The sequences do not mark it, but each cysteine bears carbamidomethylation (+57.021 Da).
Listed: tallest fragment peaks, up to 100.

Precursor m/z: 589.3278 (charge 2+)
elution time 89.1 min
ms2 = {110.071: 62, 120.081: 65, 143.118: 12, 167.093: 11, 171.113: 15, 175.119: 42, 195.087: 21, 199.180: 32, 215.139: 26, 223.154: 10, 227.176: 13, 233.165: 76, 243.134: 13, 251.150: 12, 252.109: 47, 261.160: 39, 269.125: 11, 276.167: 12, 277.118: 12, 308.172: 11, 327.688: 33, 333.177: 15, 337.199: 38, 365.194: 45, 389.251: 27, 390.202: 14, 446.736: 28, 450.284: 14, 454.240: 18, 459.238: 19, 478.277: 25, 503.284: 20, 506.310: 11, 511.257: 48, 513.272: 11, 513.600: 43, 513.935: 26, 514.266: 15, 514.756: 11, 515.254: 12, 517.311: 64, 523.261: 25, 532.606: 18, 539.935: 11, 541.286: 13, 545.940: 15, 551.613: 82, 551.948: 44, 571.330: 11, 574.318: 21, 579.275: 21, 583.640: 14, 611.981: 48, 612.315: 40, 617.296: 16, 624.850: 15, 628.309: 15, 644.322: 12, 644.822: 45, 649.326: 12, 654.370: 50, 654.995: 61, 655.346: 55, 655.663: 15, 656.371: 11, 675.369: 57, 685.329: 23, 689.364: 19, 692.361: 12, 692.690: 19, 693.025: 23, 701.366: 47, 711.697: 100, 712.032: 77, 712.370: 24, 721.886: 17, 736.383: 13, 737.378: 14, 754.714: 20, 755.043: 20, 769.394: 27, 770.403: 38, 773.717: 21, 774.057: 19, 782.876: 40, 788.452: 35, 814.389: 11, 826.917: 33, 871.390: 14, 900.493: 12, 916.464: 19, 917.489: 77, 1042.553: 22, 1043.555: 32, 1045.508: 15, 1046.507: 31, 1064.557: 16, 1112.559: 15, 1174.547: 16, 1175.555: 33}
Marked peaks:
- Imm-F, 120.081
- a2, 233.165
- b2, 261.160
- y3, 333.177
- b3, 390.202
- b4, 503.284
- y6, 574.318
- b6, 675.369
- y8, 788.452
- y9, 917.489
- y10, 1064.557
Peptide candidates:
1. LFEITAGLADK	firm, 99%
Mass error: +1.7 ppm; Cleavages seen: 7 of 10; From protein: Probable conserved membrane protein (Rv3888c, O05456); Precursor neutral mass: 1176.641 Da; Residues whose order the peaks leave open: G7-L8, A9-K11
Likely co-fragmented peptide: IGGHLLEEFDHQLTR (3+), giving b2 171.113, y1 175.119, y2 276.167, b4 365.194, y3 389.251, b5 478.277, y4 517.311, y5 654.370, y6 769.394, y7 916.464, y8 1045.508, y9 1174.547

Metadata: The sample material stems from Mycobacterium tuberculosis H37Rv. Enzyme: trypsin. The peptides were measured on Orbitrap Eclipse.